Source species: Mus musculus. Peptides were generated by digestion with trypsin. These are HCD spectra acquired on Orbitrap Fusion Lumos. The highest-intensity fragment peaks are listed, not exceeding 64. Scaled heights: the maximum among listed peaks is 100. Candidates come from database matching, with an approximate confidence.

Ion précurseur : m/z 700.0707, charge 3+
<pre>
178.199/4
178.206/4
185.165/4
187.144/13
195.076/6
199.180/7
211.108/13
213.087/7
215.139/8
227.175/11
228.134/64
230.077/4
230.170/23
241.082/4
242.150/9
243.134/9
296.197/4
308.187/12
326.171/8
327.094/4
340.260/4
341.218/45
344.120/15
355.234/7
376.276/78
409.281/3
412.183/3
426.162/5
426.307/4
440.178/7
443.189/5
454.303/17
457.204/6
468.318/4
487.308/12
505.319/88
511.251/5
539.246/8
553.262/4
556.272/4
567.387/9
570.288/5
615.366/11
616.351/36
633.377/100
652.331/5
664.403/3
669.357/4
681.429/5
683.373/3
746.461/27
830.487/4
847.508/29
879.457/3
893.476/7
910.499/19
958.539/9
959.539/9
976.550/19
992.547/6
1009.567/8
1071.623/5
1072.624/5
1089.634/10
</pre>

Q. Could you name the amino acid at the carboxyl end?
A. Lysine (K).

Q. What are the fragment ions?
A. 376.276 is y1; 505.319 is y2; 633.377 is y3; 746.461 is y4; 847.508 is y5; 976.550 is y6; 1089.634 is y7; 228.134 is b2; 341.218 is b3; 454.303 is b4; 567.387 is b5; 681.429 is b6; 910.499 is b9; 1009.567 is b10; 487.308 is y2-H2O; 615.366 is y3-H2O; 616.351 is y3-NH3; 308.187 is y3-H2O++; 830.487 is y5-NH3; 958.539 is y6-H2O; 1071.623 is y7-H2O; 211.108 is b2-NH3; 664.403 is b6-NH3; 893.476 is b9-NH3; 992.547 is b10-NH3; 426.307 is a4; 187.144 is int(TL-CO); 199.180 is int(LL-CO); 215.139 is int(TL); 227.175 is int(LL); 230.077 is int(GGD); 242.150 is int(QL); 243.134 is int(LE); 340.260 is int(LLL); 344.120 is int(NGGD); 355.234 is int(QLL); 468.318 is int(QLLL); 230.170 is intact tag; 959.539 is y6-H2O iso1; 1072.624 is y7-H2O iso1

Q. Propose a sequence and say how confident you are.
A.
1. VQLLLNGGDVLETLQEK(tmt) (high, 99%)

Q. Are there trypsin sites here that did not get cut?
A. There are none.